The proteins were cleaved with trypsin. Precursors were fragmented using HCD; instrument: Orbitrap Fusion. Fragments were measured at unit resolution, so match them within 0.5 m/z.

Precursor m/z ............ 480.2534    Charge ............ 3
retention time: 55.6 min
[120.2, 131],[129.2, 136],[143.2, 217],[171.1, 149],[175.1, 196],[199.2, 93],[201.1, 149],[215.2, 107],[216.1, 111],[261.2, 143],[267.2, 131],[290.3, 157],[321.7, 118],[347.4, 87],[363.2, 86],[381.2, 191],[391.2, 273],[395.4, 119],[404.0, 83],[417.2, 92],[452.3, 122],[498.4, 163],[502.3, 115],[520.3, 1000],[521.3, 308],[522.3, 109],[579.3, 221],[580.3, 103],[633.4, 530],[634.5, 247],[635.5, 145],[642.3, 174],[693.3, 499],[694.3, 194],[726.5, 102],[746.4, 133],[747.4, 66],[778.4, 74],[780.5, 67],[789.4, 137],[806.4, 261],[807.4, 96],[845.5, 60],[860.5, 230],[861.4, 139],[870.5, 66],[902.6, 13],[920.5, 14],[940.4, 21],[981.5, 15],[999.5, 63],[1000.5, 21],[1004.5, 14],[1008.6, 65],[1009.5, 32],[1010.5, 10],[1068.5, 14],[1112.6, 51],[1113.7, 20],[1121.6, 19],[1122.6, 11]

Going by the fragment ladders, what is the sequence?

Precursor at m/z 480.2534 and 3+, hence neutral mass 1437.738 Da.

From a start of water plus a proton (19.018), the y ions read from the C-terminal end:
y1 175.1: +156.1 = R
y3 391.2: +216.1 = a gap consistent with C + L/I, or D + T, or E + S
y4 520.3: +129.1 = E
y5 633.4: +113.1 = L/I
y6 746.4: +113.0 = L/I
y7 860.5: +114.1 = N
From the last y ion to the intact peptide (MH+): 578.2 = an unread stretch

The b ions, taken from the N-terminus, build up from a proton (1.007):
b2 267.2: +266.2 = a gap consistent with C + Y, or E + H
b3 381.2: +114.0 = N
b5 579.3: +198.1 = a gap consistent with P + T, or V + V
b6 693.3: +114.0 = N
b7 806.4: +113.1 = L/I

So far the sequence reads (266.2 Da)N(198.1 Da)NLLE(216.1 Da)R, with masses in place of the unread parts. L is written for L/I.

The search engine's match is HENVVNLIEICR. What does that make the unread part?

HE accounts for the 266.2 gap (calc. 266.102).
VV accounts for the 198.1 gap (calc. 198.137).
IC accounts for the 216.1 gap (calc. 216.093).
Whole peptide: calculated 1437.740 Da, measured 1437.738.

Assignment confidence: 0.99
Matched peaks:
175.1 → y1
391.2 → y3
520.3 → y4
633.4 → y5
746.4 → y6
860.5 → y7
267.2 → b2
381.2 → b3
579.3 → b5
290.3 → b5^2
693.3 → b6
347.4 → b6^2
806.4 → b7
404.0 → b7^2
502.3 → y4-H2O
642.3 → y11-H2O^2
363.2 → b3-H2O
789.4 → b7-NH3
778.4 → a7
521.3 → y4 M+1
580.3 → b5 M+1
634.5 → y5 M+1
694.3 → b6 M+1
747.4 → y6 M+1
807.4 → b7 M+1
861.4 → y7 M+1